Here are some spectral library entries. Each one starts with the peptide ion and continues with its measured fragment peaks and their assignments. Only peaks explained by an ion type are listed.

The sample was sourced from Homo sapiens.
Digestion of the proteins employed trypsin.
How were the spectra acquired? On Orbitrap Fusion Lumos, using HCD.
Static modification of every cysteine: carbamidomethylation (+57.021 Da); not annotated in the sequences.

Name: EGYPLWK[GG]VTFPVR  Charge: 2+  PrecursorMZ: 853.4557
[175.118]=11 y1
[183.149]=20 internal-PL-28
[211.143]=21 internal-PL
[371.241]=36 y3
[429.174]=13 b4-18
[518.309]=28 y4
[573.829]=13 y8^2
[574.327]=19 y8^2+i
[619.358]=48 y5
[678.893]=100 y10^2
[718.426]=60 y6
[960.566]=59 y7
[1146.642]=65 y8
[1356.781]=53 y10
Confidence: 0.99